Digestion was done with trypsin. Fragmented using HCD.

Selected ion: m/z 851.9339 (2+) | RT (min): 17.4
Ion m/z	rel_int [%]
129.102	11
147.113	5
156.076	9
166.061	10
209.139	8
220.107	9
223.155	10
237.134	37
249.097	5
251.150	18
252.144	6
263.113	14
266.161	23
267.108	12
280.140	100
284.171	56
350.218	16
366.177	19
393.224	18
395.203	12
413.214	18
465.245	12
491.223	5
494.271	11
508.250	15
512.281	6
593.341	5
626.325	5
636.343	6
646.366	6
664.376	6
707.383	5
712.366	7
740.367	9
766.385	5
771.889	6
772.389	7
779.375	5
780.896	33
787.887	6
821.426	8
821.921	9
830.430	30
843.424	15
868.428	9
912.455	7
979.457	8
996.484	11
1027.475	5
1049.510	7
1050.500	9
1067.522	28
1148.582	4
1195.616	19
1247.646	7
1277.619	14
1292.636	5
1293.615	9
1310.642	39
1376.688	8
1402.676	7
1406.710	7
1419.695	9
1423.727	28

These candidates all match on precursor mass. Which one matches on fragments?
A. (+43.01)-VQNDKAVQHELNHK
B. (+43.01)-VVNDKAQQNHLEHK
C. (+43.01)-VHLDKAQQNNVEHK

Option C.

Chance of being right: 99%
Annotation: y1-H2O = 129.102, y1 = 147.113, int. HL-CO = 223.155, int. EH-H2O = 249.097, int. HL = 251.150, a2 = 252.144, y2-H2O = 266.161, int. EH = 267.108, b2 = 280.140, y2 = 284.171, int. HLD = 366.177, b3 = 393.224, y3-H2O = 395.203, y3 = 413.214, y4-H2O = 494.271, b4 = 508.250, y4 = 512.281, y5 = 626.325, b5 = 636.343, b6 = 707.383, y12(2+) = 712.366, y6 = 740.367, y13-H2O(2+) = 771.889, y13-NH3(2+) = 772.389, y13(2+) = 780.896, p-NH3(2+) = 843.424, y7 = 868.428, y8-NH3 = 979.457, y8 = 996.484, y9-H2O = 1049.510, y9-NH3 = 1050.500, y9 = 1067.522, y10 = 1195.616, y11-H2O = 1292.636, y11-NH3 = 1293.615, y11 = 1310.642, b12-NH3 = 1402.676, y12-NH3 = 1406.710, b12 = 1419.695, y12 = 1423.727